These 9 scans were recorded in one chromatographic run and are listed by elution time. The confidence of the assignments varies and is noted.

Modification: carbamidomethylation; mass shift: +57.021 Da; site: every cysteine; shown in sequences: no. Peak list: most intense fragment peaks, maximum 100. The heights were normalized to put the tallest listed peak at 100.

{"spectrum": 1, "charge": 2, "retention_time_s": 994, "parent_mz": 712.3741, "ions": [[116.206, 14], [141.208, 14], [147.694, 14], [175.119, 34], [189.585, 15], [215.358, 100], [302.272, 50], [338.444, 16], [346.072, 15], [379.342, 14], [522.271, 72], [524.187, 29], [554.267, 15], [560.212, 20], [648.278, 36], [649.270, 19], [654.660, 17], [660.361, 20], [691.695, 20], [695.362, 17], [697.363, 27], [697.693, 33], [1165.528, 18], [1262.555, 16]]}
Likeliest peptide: unknown

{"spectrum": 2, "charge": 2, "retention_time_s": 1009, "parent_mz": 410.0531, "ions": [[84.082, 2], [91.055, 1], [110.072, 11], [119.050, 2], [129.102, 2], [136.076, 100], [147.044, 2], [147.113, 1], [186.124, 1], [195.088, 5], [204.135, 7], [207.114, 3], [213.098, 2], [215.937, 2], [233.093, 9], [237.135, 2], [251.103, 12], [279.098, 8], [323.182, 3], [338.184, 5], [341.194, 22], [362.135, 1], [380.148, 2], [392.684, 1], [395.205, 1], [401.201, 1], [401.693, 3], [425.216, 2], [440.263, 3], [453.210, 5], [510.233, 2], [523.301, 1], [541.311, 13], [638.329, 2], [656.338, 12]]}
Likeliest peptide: unassigned
A peptide near this m/z would explain some peaks: YDTVHGK/2 at m/z 410.20, with 147.113 y(1) | 204.135 y(2) | 279.098 b(2) | 341.194 y(3) | 380.148 b(3) | 440.263 y(4) | 541.311 y(5) | 656.338 y(6)

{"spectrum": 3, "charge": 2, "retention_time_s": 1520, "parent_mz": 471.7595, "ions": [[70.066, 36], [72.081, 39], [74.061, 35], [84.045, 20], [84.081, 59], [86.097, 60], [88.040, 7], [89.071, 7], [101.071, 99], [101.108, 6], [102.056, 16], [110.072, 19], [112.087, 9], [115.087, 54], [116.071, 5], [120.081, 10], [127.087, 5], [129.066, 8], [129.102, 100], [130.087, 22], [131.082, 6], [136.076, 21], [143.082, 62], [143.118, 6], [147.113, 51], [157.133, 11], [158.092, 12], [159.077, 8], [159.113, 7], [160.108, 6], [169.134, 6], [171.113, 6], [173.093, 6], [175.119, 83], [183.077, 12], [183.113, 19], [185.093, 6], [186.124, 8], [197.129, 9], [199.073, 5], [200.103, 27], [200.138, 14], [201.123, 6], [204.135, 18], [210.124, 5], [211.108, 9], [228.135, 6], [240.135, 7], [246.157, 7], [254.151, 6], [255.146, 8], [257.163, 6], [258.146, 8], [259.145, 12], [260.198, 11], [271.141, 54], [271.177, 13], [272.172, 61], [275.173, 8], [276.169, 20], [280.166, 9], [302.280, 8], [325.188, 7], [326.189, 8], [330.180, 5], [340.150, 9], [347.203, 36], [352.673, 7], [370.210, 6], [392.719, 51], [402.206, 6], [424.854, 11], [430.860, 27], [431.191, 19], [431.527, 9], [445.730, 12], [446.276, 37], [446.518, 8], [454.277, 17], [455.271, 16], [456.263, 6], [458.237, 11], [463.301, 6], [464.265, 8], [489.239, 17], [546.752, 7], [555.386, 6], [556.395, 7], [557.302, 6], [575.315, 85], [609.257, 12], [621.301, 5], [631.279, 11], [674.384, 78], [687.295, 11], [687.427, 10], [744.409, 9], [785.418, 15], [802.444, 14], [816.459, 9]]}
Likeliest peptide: unknown

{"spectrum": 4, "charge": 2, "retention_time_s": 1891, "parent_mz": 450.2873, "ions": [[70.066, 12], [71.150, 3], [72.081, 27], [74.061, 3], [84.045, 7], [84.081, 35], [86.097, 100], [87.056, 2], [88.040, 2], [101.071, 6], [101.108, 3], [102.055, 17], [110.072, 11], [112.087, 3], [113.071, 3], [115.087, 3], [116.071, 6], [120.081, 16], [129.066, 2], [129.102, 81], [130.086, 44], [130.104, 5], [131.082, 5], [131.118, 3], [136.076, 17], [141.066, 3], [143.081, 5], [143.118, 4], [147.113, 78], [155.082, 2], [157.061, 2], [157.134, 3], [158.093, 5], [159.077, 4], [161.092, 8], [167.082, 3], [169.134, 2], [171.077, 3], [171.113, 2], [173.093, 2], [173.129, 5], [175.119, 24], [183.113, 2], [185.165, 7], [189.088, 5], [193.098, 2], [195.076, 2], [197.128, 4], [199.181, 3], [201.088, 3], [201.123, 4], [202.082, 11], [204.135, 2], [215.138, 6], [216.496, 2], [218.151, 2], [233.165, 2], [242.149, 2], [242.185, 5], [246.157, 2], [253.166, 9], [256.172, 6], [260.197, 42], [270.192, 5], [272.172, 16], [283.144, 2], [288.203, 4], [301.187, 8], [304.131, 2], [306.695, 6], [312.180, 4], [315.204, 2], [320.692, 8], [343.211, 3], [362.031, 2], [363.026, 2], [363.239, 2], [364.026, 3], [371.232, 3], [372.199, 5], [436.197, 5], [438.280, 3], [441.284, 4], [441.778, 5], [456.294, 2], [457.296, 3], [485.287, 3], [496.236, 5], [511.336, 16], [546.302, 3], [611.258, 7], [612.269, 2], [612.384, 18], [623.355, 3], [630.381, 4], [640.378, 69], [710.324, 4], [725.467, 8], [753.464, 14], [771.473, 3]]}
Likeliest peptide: none found

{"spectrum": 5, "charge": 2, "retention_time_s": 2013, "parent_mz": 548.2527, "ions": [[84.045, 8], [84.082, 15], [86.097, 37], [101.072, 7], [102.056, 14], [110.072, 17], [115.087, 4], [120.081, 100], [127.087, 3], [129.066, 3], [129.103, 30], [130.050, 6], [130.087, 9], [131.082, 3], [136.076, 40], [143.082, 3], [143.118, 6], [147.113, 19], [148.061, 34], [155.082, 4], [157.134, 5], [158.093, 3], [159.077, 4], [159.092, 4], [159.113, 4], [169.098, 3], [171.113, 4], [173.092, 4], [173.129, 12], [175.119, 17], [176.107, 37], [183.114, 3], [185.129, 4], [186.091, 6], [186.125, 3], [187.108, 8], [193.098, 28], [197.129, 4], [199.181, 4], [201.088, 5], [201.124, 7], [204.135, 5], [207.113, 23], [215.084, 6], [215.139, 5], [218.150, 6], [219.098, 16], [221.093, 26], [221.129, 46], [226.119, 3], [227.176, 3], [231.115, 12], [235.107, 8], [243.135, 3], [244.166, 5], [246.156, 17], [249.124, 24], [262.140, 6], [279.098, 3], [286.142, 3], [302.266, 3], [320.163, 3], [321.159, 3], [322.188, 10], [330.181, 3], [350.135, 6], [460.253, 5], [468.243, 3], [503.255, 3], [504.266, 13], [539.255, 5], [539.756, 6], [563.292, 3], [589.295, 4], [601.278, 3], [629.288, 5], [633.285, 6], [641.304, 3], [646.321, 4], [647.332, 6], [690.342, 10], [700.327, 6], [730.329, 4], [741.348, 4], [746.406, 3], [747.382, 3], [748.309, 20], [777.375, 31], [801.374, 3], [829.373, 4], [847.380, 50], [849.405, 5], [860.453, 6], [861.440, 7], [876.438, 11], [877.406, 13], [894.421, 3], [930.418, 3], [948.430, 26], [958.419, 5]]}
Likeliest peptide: no confident match

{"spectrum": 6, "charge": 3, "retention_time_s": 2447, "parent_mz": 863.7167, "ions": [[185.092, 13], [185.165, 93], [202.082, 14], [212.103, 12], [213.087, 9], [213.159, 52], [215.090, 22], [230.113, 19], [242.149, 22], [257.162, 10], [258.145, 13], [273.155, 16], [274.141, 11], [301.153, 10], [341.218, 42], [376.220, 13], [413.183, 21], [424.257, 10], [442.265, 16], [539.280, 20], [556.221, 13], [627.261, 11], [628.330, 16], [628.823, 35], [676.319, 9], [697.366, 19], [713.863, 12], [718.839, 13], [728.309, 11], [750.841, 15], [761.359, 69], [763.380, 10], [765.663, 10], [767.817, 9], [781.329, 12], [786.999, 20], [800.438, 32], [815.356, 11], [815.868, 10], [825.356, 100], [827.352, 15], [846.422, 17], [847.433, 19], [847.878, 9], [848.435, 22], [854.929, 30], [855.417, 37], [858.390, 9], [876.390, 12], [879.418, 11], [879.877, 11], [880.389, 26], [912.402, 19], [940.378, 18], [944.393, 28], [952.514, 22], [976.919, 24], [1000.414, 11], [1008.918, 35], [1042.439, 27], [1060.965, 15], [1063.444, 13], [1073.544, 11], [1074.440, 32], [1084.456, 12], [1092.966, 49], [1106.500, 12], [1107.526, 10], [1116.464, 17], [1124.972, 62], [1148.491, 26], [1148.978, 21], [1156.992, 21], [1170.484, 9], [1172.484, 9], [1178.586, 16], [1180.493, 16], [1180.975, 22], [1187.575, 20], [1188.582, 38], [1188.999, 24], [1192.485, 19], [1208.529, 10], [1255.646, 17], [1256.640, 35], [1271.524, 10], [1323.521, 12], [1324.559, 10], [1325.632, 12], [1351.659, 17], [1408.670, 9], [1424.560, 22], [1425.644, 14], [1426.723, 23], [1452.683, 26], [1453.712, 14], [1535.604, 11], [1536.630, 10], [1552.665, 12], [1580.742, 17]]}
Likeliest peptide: unassigned

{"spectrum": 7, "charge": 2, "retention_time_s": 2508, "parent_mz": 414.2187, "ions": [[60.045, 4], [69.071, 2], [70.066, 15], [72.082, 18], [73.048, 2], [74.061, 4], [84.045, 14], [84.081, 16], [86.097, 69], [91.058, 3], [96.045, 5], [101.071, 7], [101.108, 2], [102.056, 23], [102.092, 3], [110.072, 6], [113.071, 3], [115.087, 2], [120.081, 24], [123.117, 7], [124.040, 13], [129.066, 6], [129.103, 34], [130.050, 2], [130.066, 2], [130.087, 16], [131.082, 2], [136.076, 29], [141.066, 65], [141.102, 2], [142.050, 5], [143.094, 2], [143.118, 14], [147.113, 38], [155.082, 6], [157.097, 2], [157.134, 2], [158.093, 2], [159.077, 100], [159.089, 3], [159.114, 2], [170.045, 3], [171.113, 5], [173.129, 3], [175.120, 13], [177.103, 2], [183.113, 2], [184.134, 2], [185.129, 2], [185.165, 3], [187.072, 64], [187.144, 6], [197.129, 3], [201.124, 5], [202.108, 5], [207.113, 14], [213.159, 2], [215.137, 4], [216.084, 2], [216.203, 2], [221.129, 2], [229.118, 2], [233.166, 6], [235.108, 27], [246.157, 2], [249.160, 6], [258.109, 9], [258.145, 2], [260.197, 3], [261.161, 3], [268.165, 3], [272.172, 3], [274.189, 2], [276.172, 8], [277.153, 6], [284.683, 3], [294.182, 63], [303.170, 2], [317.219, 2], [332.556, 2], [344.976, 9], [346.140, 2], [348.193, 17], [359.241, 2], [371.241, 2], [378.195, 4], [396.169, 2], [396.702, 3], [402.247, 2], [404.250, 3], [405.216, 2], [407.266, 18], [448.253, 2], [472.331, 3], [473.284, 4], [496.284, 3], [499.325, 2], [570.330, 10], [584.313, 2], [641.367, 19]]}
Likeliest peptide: GEAYIFK (75%)
Assigned peaks: 84.045 E-H2O immonium | 84.081 K-NH3 immonium | 86.097 L/I immonium | 101.108 K immonium | 102.056 E immonium | 120.081 F immonium | 129.103 y(1)-H2O | 130.087 y(1)-NH3 | 136.076 Y immonium | 147.113 y(1) | 159.077 a(2) | 187.072 b(2) | 207.113 AY-CO internal | 233.166 IF-CO internal | 235.108 AY internal | 258.109 b(3) | 261.161 IF internal | 276.172 y(2)-H2O | 277.153 y(2)-NH3 | 294.182 y(2) | 348.193 AYI internal | 405.216 precursor-H2O²⁺ | 407.266 y(3) | 570.330 y(4) | 641.367 y(5)

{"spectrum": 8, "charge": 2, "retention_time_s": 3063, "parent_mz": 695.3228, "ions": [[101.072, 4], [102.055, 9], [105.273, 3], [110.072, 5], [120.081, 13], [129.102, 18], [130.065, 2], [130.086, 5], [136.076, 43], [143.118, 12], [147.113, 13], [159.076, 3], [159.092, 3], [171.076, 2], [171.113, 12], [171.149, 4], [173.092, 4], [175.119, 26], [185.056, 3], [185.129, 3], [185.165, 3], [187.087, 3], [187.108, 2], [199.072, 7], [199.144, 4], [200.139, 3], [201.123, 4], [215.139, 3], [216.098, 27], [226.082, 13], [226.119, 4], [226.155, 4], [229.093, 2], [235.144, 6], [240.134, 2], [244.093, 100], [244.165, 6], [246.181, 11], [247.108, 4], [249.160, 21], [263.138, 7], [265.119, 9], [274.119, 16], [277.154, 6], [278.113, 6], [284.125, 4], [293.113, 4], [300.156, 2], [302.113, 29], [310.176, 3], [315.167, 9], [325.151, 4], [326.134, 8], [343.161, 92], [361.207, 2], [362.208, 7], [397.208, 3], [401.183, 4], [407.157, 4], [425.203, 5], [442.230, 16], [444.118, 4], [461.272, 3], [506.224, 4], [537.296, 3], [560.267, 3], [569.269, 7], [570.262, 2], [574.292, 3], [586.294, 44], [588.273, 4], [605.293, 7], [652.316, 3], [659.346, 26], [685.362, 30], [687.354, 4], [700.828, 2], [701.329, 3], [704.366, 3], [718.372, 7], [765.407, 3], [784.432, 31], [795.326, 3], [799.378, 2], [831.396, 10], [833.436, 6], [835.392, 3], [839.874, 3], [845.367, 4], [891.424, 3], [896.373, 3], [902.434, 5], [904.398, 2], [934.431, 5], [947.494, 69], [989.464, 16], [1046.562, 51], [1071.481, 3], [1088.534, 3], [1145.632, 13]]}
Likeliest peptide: DWVSAGDPTGAASR (55%)
Assigned peaks: 159.092 W immonium | 175.119 y(1) | 274.119 a(2) | 302.113 b(2) | 401.183 b(3) | 659.346 y(7) | 831.396 y(9) | 902.434 y(10) | 989.464 y(11) | 1088.534 y(12)
Probably co-isolated: NEVVYVVPQADR/2 at m/z 694.86, with 244.093 b(2) | 343.161 b(3) | 442.230 b(4) | 586.294 y(5) | 605.293 b(5) | 685.362 y(6) | 704.366 b(6) | 784.432 y(7) | 947.494 y(8) | 1046.562 y(9) | 1145.632 y(10)

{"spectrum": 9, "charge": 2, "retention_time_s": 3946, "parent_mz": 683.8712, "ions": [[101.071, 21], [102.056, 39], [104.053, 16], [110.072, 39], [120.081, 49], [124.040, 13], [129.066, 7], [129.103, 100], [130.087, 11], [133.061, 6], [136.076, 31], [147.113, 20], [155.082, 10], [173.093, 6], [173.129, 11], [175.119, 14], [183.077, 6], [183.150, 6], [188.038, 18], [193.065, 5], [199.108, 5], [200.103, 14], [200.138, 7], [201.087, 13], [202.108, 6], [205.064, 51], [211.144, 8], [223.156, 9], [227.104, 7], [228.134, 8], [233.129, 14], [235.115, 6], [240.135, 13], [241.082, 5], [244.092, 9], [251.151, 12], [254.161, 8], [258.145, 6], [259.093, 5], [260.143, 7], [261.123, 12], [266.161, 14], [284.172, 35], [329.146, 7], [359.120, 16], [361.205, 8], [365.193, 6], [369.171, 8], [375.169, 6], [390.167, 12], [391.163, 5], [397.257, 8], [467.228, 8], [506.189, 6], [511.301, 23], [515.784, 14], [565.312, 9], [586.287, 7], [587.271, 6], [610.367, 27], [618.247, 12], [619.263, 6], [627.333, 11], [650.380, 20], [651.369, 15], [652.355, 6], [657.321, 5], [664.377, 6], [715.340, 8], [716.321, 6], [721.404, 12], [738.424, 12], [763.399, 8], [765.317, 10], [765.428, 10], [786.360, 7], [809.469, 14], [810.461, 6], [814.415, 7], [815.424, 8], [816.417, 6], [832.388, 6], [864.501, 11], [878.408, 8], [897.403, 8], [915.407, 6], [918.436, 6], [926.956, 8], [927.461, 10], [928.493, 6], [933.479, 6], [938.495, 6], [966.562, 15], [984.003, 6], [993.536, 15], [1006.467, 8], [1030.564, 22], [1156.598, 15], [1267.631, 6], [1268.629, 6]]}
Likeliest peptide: IPYEVTVGYGLR (90%)
Assigned peaks: 102.056 E immonium | 136.076 Y immonium | 175.119 y(1) | 183.150 a(2) | 211.144 b(2) | 565.312 y(5) | 627.333 y(11)²⁺ | 664.377 y(6) | 765.428 y(7) | 864.501 y(8) | 993.536 y(9) | 1156.598 y(10)
Probably co-isolated: MKDQDFLGAAEKEAEEEAQVNLHK/4 at m/z 683.33, with 147.113 y(1) | 260.143 b(2) | 284.172 y(2) | 375.169 b(3) | 397.257 y(3) | 511.301 y(4) | 610.367 y(5) | 738.424 y(6) | 809.469 y(7) | 878.408 b(7) | 1006.467 b(9) | 1267.631 y(11)

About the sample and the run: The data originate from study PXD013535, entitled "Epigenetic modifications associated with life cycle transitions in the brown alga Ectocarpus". The sample derives from Ectocarpus siliculosus. Conditions of this sample: strain: Ec32; material: histones from isolated nuclei; extract: acid-extracted histones, SDS-PAGE gel band, protease digest. The digesting enzyme was trypsin. How were the spectra acquired? On Q Exactive HF-X, using HCD.